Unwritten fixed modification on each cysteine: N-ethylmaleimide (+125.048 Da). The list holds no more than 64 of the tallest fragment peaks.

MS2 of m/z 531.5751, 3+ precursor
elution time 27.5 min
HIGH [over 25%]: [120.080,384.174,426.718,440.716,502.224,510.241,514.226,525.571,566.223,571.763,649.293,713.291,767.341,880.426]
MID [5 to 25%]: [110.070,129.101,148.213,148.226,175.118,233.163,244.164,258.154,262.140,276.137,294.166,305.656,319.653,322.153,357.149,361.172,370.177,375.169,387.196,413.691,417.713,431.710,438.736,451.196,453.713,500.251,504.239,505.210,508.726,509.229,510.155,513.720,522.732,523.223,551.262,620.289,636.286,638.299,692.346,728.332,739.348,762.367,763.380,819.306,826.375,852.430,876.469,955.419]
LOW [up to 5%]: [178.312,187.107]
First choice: HRQESELFDEM(+15.99)R
Chance of being right: 0.99
Other candidates: none
Modifications: oxidation on M11
Chemical formula: C65H101N21O24S
Residues whose order the peaks leave open: Q3-E4
What each peak is: b6++ (384.174) | b7++ (440.716) | precursor-CH4SO+++ (510.241) | y5 (713.291) | b6 (767.341) | y4 (566.223) | y5-CH4SO (649.293) | b7 (880.426) | precursor-H2O+++ (525.571) | y4-CH4SO (502.224) | imm(F) (120.080) | b9++ (571.763) | b5++ (319.653) | y6 (826.375) | y3 (451.196) | b6-H2O++ (375.169) | b4++ (276.137) | y5++ (357.149) | y2 (322.153) | imm(H) (110.070) | y3-CH4SO (387.196) | b7-H2O++ (431.710) | b5 (638.299) | a6 (739.348) | y2-CH4SO (258.154) | y1 (175.118) | b10++ (636.286) | b2 (294.166) | y11++ (728.332) | b4 (551.262) | y7 (955.419) | y6++ (413.691) | b5-H2O (620.289) | a7 (852.430)

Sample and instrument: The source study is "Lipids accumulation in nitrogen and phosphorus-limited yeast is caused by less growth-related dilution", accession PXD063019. Species in the dataset: Yarrowia lipolytica and Rhodotorula toruloides. Conditions of this sample: strain: IFO0880; material: cells; method: label-free data-dependent acquisition, Orbitrap Fusion Lumos. The peptides come from proteins digested with trypsin. Peptides were fragmented with HCD.